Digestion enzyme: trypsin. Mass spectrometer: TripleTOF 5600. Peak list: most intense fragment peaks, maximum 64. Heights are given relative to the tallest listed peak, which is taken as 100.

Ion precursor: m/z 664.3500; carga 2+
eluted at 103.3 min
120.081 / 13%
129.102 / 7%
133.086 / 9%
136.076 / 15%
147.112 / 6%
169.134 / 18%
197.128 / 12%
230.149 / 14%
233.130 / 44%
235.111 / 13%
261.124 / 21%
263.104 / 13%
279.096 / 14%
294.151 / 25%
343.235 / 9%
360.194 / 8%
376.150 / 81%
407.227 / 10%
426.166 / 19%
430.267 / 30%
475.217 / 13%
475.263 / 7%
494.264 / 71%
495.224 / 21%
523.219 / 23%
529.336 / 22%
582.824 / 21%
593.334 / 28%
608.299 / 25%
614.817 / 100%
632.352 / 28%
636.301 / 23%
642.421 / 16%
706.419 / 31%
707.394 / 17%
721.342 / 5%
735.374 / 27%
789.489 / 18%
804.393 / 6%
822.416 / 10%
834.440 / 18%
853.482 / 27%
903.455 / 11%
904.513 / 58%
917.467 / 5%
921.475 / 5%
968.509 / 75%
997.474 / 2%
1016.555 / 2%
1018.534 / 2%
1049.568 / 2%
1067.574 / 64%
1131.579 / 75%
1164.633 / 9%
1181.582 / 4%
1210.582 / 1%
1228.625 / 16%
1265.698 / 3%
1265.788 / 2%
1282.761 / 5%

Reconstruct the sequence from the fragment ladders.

With a charge of 2+, the precursor at m/z 664.3500 amounts to 1326.685 Da as a neutral molecule.

Beginning at water plus a proton (19.018), read the y ions from the C-terminus:
y1 147.112: +128.094 = K
y2 294.151: +147.039 = M(+15.99)
y3 407.227: +113.076 = L/I
y4 494.264: +87.037 = S
y5 593.334: +99.070 = V
y6 706.419: +113.085 = L/I
y7 853.482: +147.063 = F
y8 968.509: +115.027 = D
y9 1131.579: +163.070 = Y
y10 1228.625: +97.046 = P
The gap from the last y ion to the whole peptide (MH+) is 99.07, which corresponds to V

The b series is read from the N-terminus and starts from a proton (1.007):
b2 197.128: +196.121 = possibly P + V (order not shown)
b3 360.194: +163.066 = Y
b4 475.217: +115.023 = D
b6 735.374: +260.157 = possibly F + L/I (order not shown)
b7 834.440: +99.066 = V
b8 921.475: +87.035 = S
b10 1181.582: +260.107 = possibly L/I + M(+15.99), or P + Y (order not shown)
Difference between MH+ less water and the last b ion: 128.10 = K

The matching sequence is VPYDFLVSLM[Oxidation]K, which has a calculated mass of 1326.689 Da. The masses do not tell L from I, so that choice is not read from the ladders.

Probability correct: 0.99
Ion assignments:
y1 147.112
y2 294.151
y3 407.227
y4 494.264
y5 593.334
y6 706.419
y7 853.482
y8 968.509
y9 1131.579
y10 1228.625
y10²⁺ 614.817
b2 197.128
b3 360.194
b4 475.217
b6 735.374
b7 834.440
b8 921.475
b10 1181.582
y1-H2O 129.102
y2-CH4SO 230.149
y3-CH4SO 343.235
y4-CH4SO 430.267
y5-CH4SO 529.336
y6-CH4SO 642.421
y7-CH4SO 789.489
y8-CH4SO 904.513
y9-CH4SO 1067.574
y10-CH4SO 1164.633
b8-H2O 903.455
b9-H2O 1016.555
a2 169.134
precursor-CH4SO²⁺ 632.352
int PY-CO 233.130
int PY 261.124
int DF 263.104
int YD 279.096
int PYD 376.150
int YDF 426.166
int PYDF 523.219
int PYDFL 636.301
imm. F 120.081
imm. Y 136.076